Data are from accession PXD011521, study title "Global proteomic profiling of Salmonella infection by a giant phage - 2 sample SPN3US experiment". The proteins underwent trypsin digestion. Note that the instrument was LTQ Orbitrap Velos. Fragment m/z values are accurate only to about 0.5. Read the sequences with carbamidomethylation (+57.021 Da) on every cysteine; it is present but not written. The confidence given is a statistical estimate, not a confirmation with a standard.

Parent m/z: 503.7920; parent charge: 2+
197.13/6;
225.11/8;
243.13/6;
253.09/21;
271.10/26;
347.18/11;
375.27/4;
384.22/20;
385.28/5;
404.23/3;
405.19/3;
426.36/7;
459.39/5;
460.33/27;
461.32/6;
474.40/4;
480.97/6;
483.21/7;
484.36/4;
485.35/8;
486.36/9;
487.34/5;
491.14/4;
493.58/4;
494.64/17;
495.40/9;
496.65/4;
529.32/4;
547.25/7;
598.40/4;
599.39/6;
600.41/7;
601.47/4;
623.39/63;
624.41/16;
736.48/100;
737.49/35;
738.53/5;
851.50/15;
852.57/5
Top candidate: (ac)-LDLYITVK
ID confidence: medium, 80%
Fragment matches: 243.13 [a2+], 253.09 [b2-H2O+], 271.10 [b2+], 347.18 [y3+], 384.22 [b3+], 385.28 [b3+ iso1], 426.36 [y7++], 460.33 [y4+], 461.32 [y4+ iso1], 494.64 [precursor-H2O++], 529.32 [b4-H2O+], 547.25 [b4+], 623.39 [y5+], 624.41 [y5+ iso1], 736.48 [y6+], 737.49 [y6+ iso1], 851.50 [y7+], 852.57 [y7+ iso1]